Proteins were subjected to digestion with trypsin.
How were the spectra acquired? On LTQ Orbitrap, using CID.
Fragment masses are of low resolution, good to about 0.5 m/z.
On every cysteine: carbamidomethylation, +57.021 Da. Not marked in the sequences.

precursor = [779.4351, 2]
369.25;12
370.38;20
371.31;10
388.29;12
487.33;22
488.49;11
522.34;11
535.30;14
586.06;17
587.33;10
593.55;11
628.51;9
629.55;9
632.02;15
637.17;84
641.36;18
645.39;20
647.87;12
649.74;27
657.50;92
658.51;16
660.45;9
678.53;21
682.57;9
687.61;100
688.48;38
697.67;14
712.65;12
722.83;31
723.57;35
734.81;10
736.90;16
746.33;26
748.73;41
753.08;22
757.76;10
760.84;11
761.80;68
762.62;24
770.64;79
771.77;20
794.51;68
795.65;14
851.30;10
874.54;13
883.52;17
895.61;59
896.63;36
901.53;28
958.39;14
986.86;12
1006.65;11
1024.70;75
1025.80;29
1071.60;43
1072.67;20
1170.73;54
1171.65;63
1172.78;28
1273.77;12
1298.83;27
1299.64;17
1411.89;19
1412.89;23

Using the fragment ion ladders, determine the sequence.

The precursor ion at m/z 779.4351 carries charge 2+, so its neutral mass is 1556.856 Da.

From a start of water plus a proton (19.018), the y ions read from the C-terminal end:
y(n) 388.29: +369.27 = residues left unassigned
y(n) 487.33: +99.04 = V
y(n) 657.50: +170.17 = a gap consistent with A + V, or G + L/I
y(n) 794.51: +137.01 = H
y(n) 895.61: +101.10 = T
y(n) 1024.70: +129.09 = E
y(n) 1171.65: +146.95 = F
Step from the final y ion to the whole peptide (MH+): 386.21 = residues left unassigned

The b ladder begins at 1.007 (a proton) and is read from the N-terminus:
b(n) 901.53: +900.52 = residues left unassigned
b(n) 958.39: +56.86 = G
b(n) 1071.60: +113.21 = L/I
b(n) 1170.73: +99.13 = V
b(n) 1298.83: +128.10 = K/Q
b(n) 1411.89: +113.06 = L/I
Delta (MH+ - H2O - last b): 127.96 = K/Q

What the steps support is <386.21>FETHGLV(K/Q)L(K/Q); they leave the rest open. L stands for leucine or isoleucine, which have the same mass.

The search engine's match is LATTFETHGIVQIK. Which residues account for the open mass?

Gap 386.21 -> LATT (386.217)
Whole peptide: calculated 1556.856 Da, measured 1556.856.

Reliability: 0.99
Explained peaks:
ion	m/z
y3	388.29
y4	487.33
y6	657.50
y7	794.51
y8	895.61
y9	1024.70
y10	1171.65
y11 2+	637.17
y12 2+	687.61
y13 2+	722.83
b8	901.53
b9	958.39
b10	1071.60
b11	1170.73
b12	1298.83
b13	1411.89
y3-H2O	370.38
y9-H2O	1006.65
b4-H2O	369.25
b6-H2O	645.39
b8-H2O	883.52
p-H2O 2+	770.64
y6 isotope	658.51
y7 isotope	795.65
y8 isotope	896.63
y9 isotope	1025.80
b10 isotope	1072.67
y10 isotope	1172.78
b12 isotope	1299.64